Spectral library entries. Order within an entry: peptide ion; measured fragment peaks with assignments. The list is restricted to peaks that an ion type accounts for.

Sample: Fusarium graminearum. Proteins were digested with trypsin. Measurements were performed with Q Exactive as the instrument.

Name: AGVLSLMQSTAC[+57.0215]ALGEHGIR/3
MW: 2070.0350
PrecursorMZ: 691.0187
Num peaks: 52
158.093 5 y1-17
173.129 18 internal-LS-28
175.120 23 y1
183.114 21 internal-LS-18
198.088 9 internal-QS-18
200.140 10 a3
201.124 35 internal-LS
216.098 6 internal-QS
217.137 14 internal-LM-28
228.135 85 b3
245.131 8 internal-LM
260.107 29 internal-MQ
288.203 5 y2
296.198 25 internal-LSL-18
313.223 14 a4
314.208 8 internal-LSL
332.163 6 internal-SLM
334.677 5 y6^2
341.220 10 b4
345.226 28 y3
347.139 8 internal-MQS
373.190 6 internal-LMQ
400.257 7 a5
410.241 26 b5-18
428.252 9 b5
460.222 5 internal-SLMQ
482.285 47 y4
506.756 9 y9^2
523.323 7 b6-18
542.274 12 y10^2
592.795 16 y11^2
611.330 14 y5
636.313 24 y12^2
651.328 6 y6-17
668.350 100 y6
700.337 16 y13^2
756.854 7 y14-18^2
765.866 23 y14^2
781.435 51 y7
783.417 12 b8-17
822.399 12 y15^2
852.472 61 y8
856.914 5 y16-18^2
865.924 29 y16^2
922.468 12 y17^2
995.487 9 y9-17
1012.504 81 y9
1083.537 64 y10
1184.593 60 y11
1271.623 96 y12
1382.657 14 y13-17
1399.688 31 y13
Estimated confidence: 0.99

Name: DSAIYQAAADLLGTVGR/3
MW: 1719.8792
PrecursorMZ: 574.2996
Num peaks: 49
136.076 20 imm. Y
143.082 3 internal-AA
158.093 3 y1-17
171.114 2 internal-LG
172.108 3 internal-QA-28
173.130 2 internal-TV-28
175.072 6 a2
175.120 10 y1
185.056 18 b2-18
200.103 2 internal-QA
201.124 6 internal-TV
203.067 4 b2
215.113 3 y2-17
229.118 2 internal-DL
232.141 8 y2
249.159 2 internal-IY-28
256.094 36 b3-18
258.110 5 internal-AAD
274.104 20 b3
277.153 2 internal-IY
292.130 13 internal-YQ
300.156 3 internal-ADL
314.181 3 y3-17
329.145 5 internal-AAAD
331.209 7 y3
359.193 6 a4
363.167 6 internal-YQA
387.188 13 b4
405.216 3 internal-IYQ
432.259 13 y4
471.272 10 y5-18
489.280 100 y5
550.254 6 b5
577.317 2 y12-18^2
584.351 3 y6-18
602.364 45 y6
678.312 3 b6
715.448 13 y7
731.341 3 b7-18
749.343 11 b7
802.379 4 b8-18
812.458 3 y8-18
820.381 3 b8
830.477 11 y8
883.512 4 y9-18
901.513 12 y9
972.549 9 y10
1025.577 5 y11-18
1043.589 18 y11
Estimated confidence: 0.99

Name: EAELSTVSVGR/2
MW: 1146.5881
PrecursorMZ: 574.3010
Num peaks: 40
84.045 14 imm. E-18
86.097 56 imm. L/I
102.056 33 a1
112.088 2 imm. R-17
158.093 3 y1-17
169.097 2 internal-VS-18
173.093 27 a2
173.128 4 internal-LS-28
175.120 11 y1
183.077 29 b2-18
183.113 2 internal-LS-18
187.108 4 internal-VS
201.088 28 b2
201.124 7 internal-LS
215.115 4 y2-17
215.140 15 internal-EL-28
225.124 2 internal-EL-18
232.141 12 y2
243.134 8 internal-EL
300.677 3 y6-18^2
302.136 2 a3
312.120 24 b3-18
312.156 4 internal-ELS-18
330.130 22 b3
330.167 1 internal-ELS
331.207 5 y3
418.242 37 y4
425.204 8 b4-18
443.218 2 b4
512.237 3 b5-18
517.311 25 y5
600.350 2 y6-18
618.359 46 y6
687.382 5 y7-18
705.391 100 y7
800.462 3 y8-18
818.475 33 y8
929.514 3 y9-18
930.499 1 y9-17
947.520 17 y9
Estimated confidence: 0.99

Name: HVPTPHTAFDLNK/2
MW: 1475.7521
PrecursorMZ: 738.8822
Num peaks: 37
110.072 31 imm. H
120.081 2 imm. F
129.103 7 y1-18
130.087 2 y1-17
147.113 4 y1
171.114 3 internal-PT-28
197.129 1 internal-VP
199.108 1 internal-PT
207.123 1 internal-PH-28
209.140 100 a2
235.120 6 internal-PH
237.135 61 b2
244.129 1 y2-17
261.157 4 y2
336.167 1 internal-TPH
374.239 4 y3
407.207 1 internal-PHTA
433.223 2 internal-PTPH
473.243 2 y8^2
489.270 1 y4
512.767 2 y9-18^2
521.771 6 y9^2
552.268 2 b10^2
572.301 1 y10^2
605.303 3 internal-PTPHTA
611.815 1 y11-18^2
620.820 2 y11^2
636.335 2 y5
707.373 5 y6
808.419 7 y7
945.481 3 y8
1024.521 2 y9-18
1025.507 2 y9-17
1042.535 16 y9
1143.576 3 y10
1222.625 6 y11-18
1240.636 44 y11
Estimated confidence: 0.99

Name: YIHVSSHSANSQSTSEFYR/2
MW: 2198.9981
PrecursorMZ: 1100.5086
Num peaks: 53
175.119 8 y1
209.140 13 internal-HV-28
225.101 2 internal-SH
237.135 15 internal-HV
249.160 4 a2
251.151 3 internal-IH
306.155 2 internal-HVS-18
321.157 3 y2-17
324.168 6 internal-HVS
338.183 5 y2
350.218 3 internal-IHV
396.204 11 b3-18
414.214 100 b3
485.252 10 y3
513.284 23 b4
582.301 4 b5-18
600.317 10 b5
669.335 8 b6-18
687.347 6 b6
701.332 5 y5
757.329 4 y13^2
796.411 6 a7
802.373 5 y6
806.397 5 b7-18
824.404 9 b7
844.375 4 y15^2
844.873 5 y15^2 isotope
885.397 4 y16-17^2
889.413 8 y7
893.903 8 y16^2
911.444 6 b8
953.424 6 y17-18^2
953.933 10 y17-17^2
962.435 54 y17^2
964.467 5 b9-18
982.473 3 b9
1017.452 4 y8
1091.500 12 p-18^2
1092.005 19 p-17^2
1096.522 4 b10
1104.495 13 y9
1218.546 13 y10
1289.577 19 y11
1311.603 4 b12
1376.613 41 y12
1513.669 28 y13
1600.703 26 y14
1669.720 7 y15-18
1670.716 13 y15-17
1687.735 76 y15
1768.770 4 y16-18
1786.799 19 y16
1923.867 4 y17
Estimated confidence: 0.99